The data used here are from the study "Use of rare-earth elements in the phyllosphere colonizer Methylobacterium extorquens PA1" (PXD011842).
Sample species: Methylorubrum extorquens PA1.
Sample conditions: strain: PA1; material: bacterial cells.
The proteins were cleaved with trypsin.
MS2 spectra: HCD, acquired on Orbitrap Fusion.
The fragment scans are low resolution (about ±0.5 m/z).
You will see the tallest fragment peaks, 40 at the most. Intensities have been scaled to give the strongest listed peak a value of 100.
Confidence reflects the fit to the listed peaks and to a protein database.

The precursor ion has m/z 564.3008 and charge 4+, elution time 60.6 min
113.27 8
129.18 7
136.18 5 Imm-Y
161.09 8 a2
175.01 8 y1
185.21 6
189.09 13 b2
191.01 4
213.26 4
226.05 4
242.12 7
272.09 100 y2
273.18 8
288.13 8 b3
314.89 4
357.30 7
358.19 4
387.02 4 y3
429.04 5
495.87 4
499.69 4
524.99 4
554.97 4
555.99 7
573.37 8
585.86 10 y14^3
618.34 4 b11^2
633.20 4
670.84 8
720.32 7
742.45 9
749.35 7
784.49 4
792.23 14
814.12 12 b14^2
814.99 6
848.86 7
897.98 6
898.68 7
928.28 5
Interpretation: GMVLVHQLGHYYLDLKDPR
Reliability: secure, 99%
Calculated mass: 2253.1728 Da; Precursor mass error: +0.6 ppm; Share of listed intensity explained: 49%; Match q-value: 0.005; Precursor neutral mass: 2253.174 Da; Stretches of unproven order: G1-M2, L4-V5, H6-Y11, Y12-D14, L15-K16